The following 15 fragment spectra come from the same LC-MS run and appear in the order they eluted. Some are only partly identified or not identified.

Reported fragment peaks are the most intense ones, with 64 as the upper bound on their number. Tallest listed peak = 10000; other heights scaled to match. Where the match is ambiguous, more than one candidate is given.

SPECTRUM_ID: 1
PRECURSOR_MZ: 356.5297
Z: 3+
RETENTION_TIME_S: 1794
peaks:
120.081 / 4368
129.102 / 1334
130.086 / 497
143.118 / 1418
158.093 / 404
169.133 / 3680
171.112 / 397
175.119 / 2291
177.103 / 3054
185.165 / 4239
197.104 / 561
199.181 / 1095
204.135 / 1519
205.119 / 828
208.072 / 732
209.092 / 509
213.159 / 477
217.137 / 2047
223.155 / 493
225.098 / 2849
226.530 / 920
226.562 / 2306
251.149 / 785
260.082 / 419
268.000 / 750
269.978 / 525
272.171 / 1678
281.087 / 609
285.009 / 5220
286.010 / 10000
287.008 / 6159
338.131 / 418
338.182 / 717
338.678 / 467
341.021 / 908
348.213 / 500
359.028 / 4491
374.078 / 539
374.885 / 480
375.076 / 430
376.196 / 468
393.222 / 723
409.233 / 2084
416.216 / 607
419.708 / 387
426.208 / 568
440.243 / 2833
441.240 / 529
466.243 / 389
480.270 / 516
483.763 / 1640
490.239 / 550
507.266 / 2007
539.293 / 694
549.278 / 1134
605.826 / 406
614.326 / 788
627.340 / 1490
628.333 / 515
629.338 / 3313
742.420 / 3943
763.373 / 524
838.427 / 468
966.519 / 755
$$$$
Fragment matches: 175.119 y(1) +R, 409.233 y(3) +PH, 205.119 y(3)++, 480.270 y(4) +A, 627.340 y(5) +F, 441.240 b(5), 158.093 y(1)-NH3, 440.243 y(8)-NH3++, 120.081 Imm-F
Best candidate: NGVGIFAPHR, 0.90
Monoisotopic mass: 1066.5672 Da | Matched intensity: 16% | Backbone bonds with an ion: 4 of 9 | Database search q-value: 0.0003 | Stretches of unproven order: N1-I5, P8-H9

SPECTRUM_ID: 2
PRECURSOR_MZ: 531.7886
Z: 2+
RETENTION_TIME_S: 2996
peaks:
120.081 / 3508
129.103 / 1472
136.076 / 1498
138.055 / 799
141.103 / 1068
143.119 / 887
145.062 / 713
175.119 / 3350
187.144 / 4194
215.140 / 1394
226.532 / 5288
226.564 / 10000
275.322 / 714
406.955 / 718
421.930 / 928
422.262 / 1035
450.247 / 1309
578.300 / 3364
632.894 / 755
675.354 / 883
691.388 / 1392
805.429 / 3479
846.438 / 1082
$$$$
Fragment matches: 175.119 y(1) +R, 450.247 y(3) +QF, 578.300 y(4) +Q, 691.388 y(5) +L, 805.429 y(6) +N, 145.062 b(2) +SG, 120.081 Imm-F
Best candidate: SGLNLQQFR, 0.99
Monoisotopic mass: 1061.5618 Da | Matched intensity: 34% | Backbone bonds with an ion: 6 of 8 | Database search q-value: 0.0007 | Stretches of unproven order: S1-G2, Q7-F8

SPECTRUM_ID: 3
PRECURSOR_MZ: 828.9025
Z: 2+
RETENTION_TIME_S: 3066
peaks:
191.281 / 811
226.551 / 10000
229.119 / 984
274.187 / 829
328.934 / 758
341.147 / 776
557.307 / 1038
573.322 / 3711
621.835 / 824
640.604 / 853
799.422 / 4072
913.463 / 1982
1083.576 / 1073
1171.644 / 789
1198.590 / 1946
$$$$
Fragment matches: 573.322 y(5), 799.422 y(7) +PE, 913.463 y(8) +N, 1083.576 y(10) +GL, 1198.590 y(11) +D, 229.119 b(2) +LD, 341.147 int(NPE)
Best candidate: LDTEDGLNPEPSLEK, 0.90
Monoisotopic mass: 1655.7890 Da | Matched intensity: 48% | Backbone bonds with an ion: 6 of 14 | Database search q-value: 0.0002 | Stretches of unproven order: L1-D2, T3-E4, G6-L7, P9-E10, P11-K15

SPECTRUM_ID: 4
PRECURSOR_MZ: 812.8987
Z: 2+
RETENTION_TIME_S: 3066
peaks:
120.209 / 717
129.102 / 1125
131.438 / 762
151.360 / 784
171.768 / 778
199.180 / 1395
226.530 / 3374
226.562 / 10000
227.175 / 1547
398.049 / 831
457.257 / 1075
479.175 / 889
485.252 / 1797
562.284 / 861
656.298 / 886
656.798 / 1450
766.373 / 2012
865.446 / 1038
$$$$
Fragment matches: 562.284 y(5), 766.373 y(7) +GF, 865.446 y(8) +V, 656.298 y(12)++, 227.175 b(2) +LL, 129.102 y(1)-H2O, 199.180 a(2)
Best candidate: LLSPDSM[Oxidation]VGFSEAQK, 0.90
Monoisotopic mass: 1623.7814 Da | Matched intensity: 28% | Backbone bonds with an ion: 5 of 14 | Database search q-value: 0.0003 | Stretches of unproven order: P4-M7, G9-F10, S11-K15

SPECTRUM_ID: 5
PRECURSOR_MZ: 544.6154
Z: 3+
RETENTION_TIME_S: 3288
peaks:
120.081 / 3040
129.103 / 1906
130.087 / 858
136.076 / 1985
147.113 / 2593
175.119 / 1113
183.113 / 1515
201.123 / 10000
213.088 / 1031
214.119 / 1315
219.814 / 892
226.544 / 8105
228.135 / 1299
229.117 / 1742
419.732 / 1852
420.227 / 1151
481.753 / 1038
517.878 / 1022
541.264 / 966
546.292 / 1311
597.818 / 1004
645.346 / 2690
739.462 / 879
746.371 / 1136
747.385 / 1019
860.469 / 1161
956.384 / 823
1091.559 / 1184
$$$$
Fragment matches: 147.113 y(1) +K, 420.227 y(3) +C[Carbamidomethyl]I, 1091.559 y(9), 546.292 y(9)++, 645.346 y(11)++ +PT, 229.117 b(2) +DL, 541.264 b(5) +NPT, 129.103 y(1)-H2O, 130.087 y(1)-NH3, 201.123 a(2), 228.135 int(LN)
Best candidate: DLNPTDTDKLVC[Carbamidomethyl]IK, 0.90
Monoisotopic mass: 1630.8236 Da | Matched intensity: 47% | Backbone bonds with an ion: 5 of 13 | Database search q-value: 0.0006 | Stretches of unproven order: D1-L2, P4-T5, D6-V11, C12-I13

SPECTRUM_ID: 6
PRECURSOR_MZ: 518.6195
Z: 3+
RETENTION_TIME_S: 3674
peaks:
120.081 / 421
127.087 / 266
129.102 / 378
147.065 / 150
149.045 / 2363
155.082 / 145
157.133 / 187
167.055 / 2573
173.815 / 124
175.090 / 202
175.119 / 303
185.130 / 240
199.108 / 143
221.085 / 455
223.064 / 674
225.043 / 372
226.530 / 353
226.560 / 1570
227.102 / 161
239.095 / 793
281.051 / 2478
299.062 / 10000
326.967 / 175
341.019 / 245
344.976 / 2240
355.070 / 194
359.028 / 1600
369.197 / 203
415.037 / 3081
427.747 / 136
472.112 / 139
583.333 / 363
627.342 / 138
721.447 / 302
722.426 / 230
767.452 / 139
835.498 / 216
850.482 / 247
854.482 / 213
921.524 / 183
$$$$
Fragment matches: 175.119 y(1) +R, 369.197 y(3) +HG, 583.333 y(5) +TL, 767.452 y(7) +AI, 854.482 y(8) +S, 427.747 y(8)++, 120.081 Imm-F
Best candidate: LGPEFGVSAITLHGR, 0.90
Monoisotopic mass: 1552.8362 Da | Matched intensity: 5% | Backbone bonds with an ion: 5 of 14 | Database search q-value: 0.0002 | Stretches of unproven order: L1-V7, A9-I10, T11-L12, H13-G14

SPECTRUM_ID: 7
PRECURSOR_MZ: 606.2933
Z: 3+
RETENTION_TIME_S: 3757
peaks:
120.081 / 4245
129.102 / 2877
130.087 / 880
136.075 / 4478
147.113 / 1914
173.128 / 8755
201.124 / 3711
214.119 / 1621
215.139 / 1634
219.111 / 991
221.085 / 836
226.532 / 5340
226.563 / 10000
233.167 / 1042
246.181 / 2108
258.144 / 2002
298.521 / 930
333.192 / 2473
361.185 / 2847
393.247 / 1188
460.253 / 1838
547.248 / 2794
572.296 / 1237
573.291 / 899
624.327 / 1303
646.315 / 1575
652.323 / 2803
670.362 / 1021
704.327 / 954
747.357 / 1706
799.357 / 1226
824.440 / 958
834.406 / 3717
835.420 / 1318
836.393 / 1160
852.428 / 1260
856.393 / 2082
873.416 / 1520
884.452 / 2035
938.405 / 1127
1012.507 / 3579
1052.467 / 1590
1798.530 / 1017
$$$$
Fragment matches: 547.248 y(5), 646.315 y(6) +V, 747.357 y(7) +T, 834.406 y(8) +S, 1052.467 y(10) +SM, 652.323 b(6), 852.428 b(8) +IS, 835.420 b(8)-NH3, 624.327 a(6), 824.440 a(8), 120.081 Imm-F
Best candidate: SRGFGFISMSTVDEAGR, 0.90
Monoisotopic mass: 1815.8574 Da | Matched intensity: 24% | Backbone bonds with an ion: 7 of 16 | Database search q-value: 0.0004 | Stretches of unproven order: S1-F6, D13-R17

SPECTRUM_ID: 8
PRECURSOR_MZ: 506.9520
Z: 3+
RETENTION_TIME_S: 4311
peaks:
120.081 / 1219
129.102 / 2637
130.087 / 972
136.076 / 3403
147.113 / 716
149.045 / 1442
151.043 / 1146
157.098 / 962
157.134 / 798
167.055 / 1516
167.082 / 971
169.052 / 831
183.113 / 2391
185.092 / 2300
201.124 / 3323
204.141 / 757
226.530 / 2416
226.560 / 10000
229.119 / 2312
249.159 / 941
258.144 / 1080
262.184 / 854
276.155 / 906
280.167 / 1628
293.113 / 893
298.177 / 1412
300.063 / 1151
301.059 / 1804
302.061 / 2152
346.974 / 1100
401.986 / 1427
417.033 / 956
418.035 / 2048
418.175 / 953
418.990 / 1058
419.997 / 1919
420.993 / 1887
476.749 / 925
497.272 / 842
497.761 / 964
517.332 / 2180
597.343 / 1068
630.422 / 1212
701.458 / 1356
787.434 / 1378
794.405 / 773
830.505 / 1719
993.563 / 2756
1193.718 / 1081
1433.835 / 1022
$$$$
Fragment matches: 147.113 y(1) +K, 276.155 y(2) +E, 517.332 y(4) +LK, 630.422 y(5) +I, 701.458 y(6) +A, 830.505 y(7) +E, 993.563 y(8) +Y, 597.343 y(10)++ +SI, 229.119 b(2) +LD, 129.102 y(1)-H2O, 130.087 y(1)-NH3, 258.144 y(2)-H2O, 201.124 a(2), 298.177 a(3), 136.076 Imm-Y
Best candidate: LDPSIYEAILKEK, 0.99
Monoisotopic mass: 1517.8341 Da | Matched intensity: 33% | Backbone bonds with an ion: 9 of 12 | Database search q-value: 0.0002 | Stretches of unproven order: L1-D2, S4-I5, L10-K11

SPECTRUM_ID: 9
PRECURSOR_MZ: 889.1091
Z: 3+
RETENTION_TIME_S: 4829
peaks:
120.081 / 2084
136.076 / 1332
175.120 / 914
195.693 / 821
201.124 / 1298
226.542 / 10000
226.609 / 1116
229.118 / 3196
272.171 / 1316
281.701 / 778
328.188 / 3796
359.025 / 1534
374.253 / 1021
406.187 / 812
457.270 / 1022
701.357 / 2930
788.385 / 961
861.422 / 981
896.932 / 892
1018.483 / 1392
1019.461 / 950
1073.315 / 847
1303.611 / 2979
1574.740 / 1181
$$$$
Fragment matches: 175.120 y(1) +R, 374.253 y(3) +KA, 701.357 y(6) +PDD, 1018.483 y(9) +EST, 1303.611 y(12) +GEV, 1574.740 y(15) +GTL, 861.422 y(16)++ +F, 896.932 y(17)++ +A, 229.118 b(2) +ID, 328.188 b(3) +V, 201.124 a(2), 120.081 Imm-F
Best candidate: IDVVFNNAAFGTLGEVESTPDDKAR, 0.90
Monoisotopic mass: 2664.3031 Da | Matched intensity: 51% | Backbone bonds with an ion: 10 of 24 | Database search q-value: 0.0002 | Stretches of unproven order: I1-D2, V4-A8, G11-L13, G14-V16, E17-T19, P20-D22, K23-A24

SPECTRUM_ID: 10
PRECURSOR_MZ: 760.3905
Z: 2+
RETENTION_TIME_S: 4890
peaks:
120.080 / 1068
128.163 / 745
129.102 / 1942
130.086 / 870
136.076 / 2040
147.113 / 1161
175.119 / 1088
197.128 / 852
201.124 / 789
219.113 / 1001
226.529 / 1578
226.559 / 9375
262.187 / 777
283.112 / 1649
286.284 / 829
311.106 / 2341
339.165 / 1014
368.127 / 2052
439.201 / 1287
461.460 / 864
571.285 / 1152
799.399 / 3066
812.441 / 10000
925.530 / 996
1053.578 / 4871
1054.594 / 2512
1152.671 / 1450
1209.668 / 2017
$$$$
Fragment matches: 175.119 y(1) +R, 812.441 y(7), 925.530 y(8) +I, 1053.578 y(10) +GA, 1152.671 y(11) +V, 1209.668 y(12) +G, 311.106 b(2) +M[Oxidation]Y, 368.127 b(3) +G, 283.112 a(2), 136.076 Imm-Y
Best candidate: M[Oxidation]YGVGAIPWSPLGR, 0.90
Monoisotopic mass: 1518.7653 Da | Matched intensity: 48% | Backbone bonds with an ion: 6 of 13 | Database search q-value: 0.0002 | Stretches of unproven order: M1-Y2, G5-A6, P8-G13

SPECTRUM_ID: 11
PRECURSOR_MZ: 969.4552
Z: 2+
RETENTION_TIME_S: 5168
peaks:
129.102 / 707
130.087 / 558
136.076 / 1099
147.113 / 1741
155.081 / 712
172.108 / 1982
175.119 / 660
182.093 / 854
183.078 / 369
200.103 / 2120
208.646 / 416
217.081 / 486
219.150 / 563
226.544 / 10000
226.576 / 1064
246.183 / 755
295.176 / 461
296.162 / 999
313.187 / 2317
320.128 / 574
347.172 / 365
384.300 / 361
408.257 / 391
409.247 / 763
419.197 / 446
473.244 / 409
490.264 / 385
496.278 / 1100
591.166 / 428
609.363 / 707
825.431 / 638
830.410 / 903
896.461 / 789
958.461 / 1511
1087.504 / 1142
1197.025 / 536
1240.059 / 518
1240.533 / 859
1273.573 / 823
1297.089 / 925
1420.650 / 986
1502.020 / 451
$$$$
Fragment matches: 175.119 y(1) +R, 347.172 y(3) +GD, 830.410 y(8), 958.461 y(10) +GA, 1087.504 y(11) +E, 1273.573 y(12) +W, 1420.650 y(13) +F, 419.197 b(4), 219.150 a(2)
Best candidate: VFGDVFWEGAGPTEVGDR, 0.90
Monoisotopic mass: 1936.8955 Da | Matched intensity: 17% | Backbone bonds with an ion: 8 of 17 | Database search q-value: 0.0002 | Stretches of unproven order: V1-D4, G9-A10, G11-V15, G16-D17

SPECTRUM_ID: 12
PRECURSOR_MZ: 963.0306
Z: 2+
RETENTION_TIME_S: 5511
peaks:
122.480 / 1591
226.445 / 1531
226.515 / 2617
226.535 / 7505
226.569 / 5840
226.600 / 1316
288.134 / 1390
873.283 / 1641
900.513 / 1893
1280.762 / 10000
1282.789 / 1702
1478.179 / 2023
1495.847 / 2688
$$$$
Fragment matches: 900.513 y(8), 1280.762 y(12), 1495.847 y(14) +SQ, 288.134 b(3) +GMV
Best candidate: GMVAASQPLAVEAGLEILR, 0.60

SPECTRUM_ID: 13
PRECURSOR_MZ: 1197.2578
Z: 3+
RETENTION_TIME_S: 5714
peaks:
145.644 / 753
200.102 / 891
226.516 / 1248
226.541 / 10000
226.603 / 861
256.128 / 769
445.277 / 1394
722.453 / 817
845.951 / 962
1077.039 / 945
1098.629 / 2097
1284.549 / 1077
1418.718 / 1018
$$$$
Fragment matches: 445.277 y(5), 1098.629 y(11), 1077.039 y(19)++, 1418.718 y(26)++, 200.102 b(3) +AAG, 256.128 int(GTP)
Best candidate: AAGTPLNEGDIAVLDANDYHYYQPGWTLVGAGLK, 0.60

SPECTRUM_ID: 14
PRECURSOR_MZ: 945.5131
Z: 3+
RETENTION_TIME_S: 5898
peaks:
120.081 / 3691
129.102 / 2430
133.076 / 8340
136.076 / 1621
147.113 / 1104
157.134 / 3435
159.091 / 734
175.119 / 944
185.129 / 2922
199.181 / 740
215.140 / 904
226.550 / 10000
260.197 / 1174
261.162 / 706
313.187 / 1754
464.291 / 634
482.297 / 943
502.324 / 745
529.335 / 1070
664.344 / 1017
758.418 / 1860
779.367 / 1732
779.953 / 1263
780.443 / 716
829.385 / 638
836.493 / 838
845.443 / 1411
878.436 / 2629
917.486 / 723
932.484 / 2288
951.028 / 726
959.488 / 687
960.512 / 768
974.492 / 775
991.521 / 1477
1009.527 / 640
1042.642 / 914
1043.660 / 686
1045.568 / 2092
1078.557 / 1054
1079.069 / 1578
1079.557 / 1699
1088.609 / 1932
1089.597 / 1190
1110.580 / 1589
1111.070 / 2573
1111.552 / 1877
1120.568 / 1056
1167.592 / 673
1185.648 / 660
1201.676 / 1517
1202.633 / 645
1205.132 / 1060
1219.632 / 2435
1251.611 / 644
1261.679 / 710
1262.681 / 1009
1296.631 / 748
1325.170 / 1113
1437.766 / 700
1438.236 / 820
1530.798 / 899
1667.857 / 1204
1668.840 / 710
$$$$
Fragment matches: 175.119 y(1) +R, 1088.609 y(9), 1201.676 y(10) +L, 1530.798 y(13) +AEE, 1667.857 y(14) +H, 1205.132 y(21)++, 1261.679 y(22)++ +I, 185.129 b(2) +LA, 313.187 b(3) +Q, 157.134 a(2), 136.076 Imm-Y
Best candidate: LAQIC[Carbamidomethyl]GLNVVVHAEELPALVQLYER, 0.90
Monoisotopic mass: 2833.5160 Da | Matched intensity: 18% | Backbone bonds with an ion: 8 of 24 | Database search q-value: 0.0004 | Stretches of unproven order: L1-A2, C5-V11, A13-E15, P17-E24

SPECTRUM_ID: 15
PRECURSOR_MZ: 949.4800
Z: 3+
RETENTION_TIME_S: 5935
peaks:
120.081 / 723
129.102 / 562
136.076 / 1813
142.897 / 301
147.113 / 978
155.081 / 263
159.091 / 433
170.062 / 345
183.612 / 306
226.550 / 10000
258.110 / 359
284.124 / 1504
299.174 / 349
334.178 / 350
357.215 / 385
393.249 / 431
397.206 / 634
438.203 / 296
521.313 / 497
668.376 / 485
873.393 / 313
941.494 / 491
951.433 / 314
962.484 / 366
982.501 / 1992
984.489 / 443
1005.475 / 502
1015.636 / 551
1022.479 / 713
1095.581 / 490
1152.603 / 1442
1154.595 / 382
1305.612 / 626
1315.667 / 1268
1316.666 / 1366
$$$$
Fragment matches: 147.113 y(1) +K, 393.249 y(3) +FV, 521.313 y(5) +GA, 668.376 y(6) +F, 982.501 y(9) +GEQ, 1095.581 y(10) +L, 1152.603 y(11) +G, 1315.667 y(12) +Y, 1022.479 b(9), 129.102 y(1)-H2O, 284.124 int(PGE), 334.178 int(IYG), 397.206 int(PGEL), 120.081 Imm-F, 136.076 Imm-Y, 1316.666 y(12) 13C
Best candidate: YTNSELNLSPGELIYGLGEQFGAFVK, 0.90
Monoisotopic mass: 2845.4174 Da | Matched intensity: 47% | Backbone bonds with an ion: 9 of 25 | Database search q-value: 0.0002 | Stretches of unproven order: Y1-S9, P10-I14, G18-Q20, G22-A23, F24-V25

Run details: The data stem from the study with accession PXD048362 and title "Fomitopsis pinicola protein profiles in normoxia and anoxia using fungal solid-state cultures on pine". Sample from Fomitopsis pinicola. Proteins run briefly into SDS-PAGE, excised as a single band, trypsin digested; peptides analysed by LC-MS/MS on an Orbitrap (Q-Exactive HF / Exploris 480). Proteolysis: trypsin. Spectra from Orbitrap Exploris 480.